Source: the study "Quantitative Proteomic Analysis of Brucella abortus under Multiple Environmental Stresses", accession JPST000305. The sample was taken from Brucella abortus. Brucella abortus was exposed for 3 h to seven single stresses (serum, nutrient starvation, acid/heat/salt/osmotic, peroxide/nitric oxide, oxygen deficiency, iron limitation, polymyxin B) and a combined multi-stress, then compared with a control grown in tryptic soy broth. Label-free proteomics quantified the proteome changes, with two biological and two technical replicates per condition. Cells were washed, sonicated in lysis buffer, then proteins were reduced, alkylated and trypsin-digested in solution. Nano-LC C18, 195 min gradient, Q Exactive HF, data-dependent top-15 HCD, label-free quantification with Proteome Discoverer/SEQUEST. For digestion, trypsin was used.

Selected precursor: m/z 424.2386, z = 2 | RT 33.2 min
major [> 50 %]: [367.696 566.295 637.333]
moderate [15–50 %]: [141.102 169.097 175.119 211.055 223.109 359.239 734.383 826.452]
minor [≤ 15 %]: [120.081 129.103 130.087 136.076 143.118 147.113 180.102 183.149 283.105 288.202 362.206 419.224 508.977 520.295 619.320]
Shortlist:
* LPAFGNTK - firm, 99%
PTMs: none; Precursor mass error: +3.2 ppm; Cleavages seen: 6 of 7; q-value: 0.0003; Taxon: Brucella abortus; Neutral mass: 846.463 Da; Order not fixed by the main ion series: N6-T7
Fragment assignments: 147.113 [y1], 362.206 [y3], 419.224 [y4], 566.295 [y5], 637.333 [y6], 734.383 [y7], 367.696 [y7 2+], 129.103 [y1-H2O], 130.087 [y1-NH3], 619.320 [y6-H2O], 183.149 [a2], 141.102 [PA-CO internal], 169.097 [PA internal], 120.081 [immonium F]